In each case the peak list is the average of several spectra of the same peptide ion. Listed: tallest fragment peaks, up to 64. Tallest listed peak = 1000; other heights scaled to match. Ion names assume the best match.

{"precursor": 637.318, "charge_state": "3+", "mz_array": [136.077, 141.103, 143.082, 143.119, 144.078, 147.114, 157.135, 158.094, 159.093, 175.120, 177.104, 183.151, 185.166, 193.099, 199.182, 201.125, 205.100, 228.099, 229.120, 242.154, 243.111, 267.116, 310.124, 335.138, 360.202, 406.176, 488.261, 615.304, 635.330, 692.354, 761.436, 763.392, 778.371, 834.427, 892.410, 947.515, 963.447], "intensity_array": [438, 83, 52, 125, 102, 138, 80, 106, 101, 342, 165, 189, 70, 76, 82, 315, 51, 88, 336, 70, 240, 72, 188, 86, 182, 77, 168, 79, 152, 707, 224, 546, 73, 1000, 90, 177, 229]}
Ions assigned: 175.120 y1 +R | 360.202 y3 +GQ | 488.261 y4 +Q | 635.330 y5 +F | 692.354 y6 +G | 763.392 y7 +A | 834.427 y8 +A | 947.515 y9 +I | 229.120 b2 +VE | 615.304 b6 | 778.371 b7 +Y | 892.410 b8 +N | 963.447 b9 +A | 158.094 y1-17 | 201.125 a2 | 143.082 int(AA) | 177.104 int(GF-28) | 205.100 int(GF) | 335.138 int(GYN) | 406.176 int(GYNA) | 136.077 Imm-Y
What it could be:
  VEESLGYNAIAAGFQGQR - firm
Modifications: none; Elemental formula: C83H128N24O28; Calculated mass: 1908.9330 Da; Matched intensity: 74%; Species: Escherichia coli; Residues the ladder does not order: V1-E2, E3-G6, G16-Q17

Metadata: Origin (species): Escherichia coli. The fragmentation method was HCD.